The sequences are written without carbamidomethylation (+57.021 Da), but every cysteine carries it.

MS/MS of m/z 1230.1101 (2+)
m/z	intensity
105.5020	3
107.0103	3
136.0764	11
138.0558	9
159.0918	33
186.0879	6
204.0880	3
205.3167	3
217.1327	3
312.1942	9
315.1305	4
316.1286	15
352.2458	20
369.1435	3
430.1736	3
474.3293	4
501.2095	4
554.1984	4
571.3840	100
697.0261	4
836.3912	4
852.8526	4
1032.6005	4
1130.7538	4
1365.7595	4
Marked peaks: y4 474.3293, y5 +P 571.3840, y9 1032.6005, y12 +AYV 1365.7595, b2 +WE 316.1286, b3 +N 430.1736, b4 +A 501.2095, int(NA) 186.0879, int(PTL) 312.1942, int(ENA) 315.1305, imm(Y) 136.0764, imm(W) 159.0918
Sequences that fit:
1) WENAAETYEAYVQAYVPTLLK: fairly confident, 90%
Chemical formula: C115H167N25O35
Precursor error: +0.0 ppm
Matched intensity: 75%
Source protein: Paraflagellar rod component (Tb08.29O9.260, Q580G8)
Residues: 468-488
Measured neutral mass: 2458.206 Da
Order taken from the database: W1-E2, A5-E9, A10-V12, Q13-V16, T18-K21

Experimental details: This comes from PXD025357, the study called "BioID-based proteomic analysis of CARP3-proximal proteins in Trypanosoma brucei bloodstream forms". The sample was obtained from Trypanosoma brucei. Recorded for this sample: material: cells; time: bloodstream form. Enzymatic digestion was performed using trypsin. Note that the instrument was Q Exactive. Note that fragments of known charge are reported as if singly charged.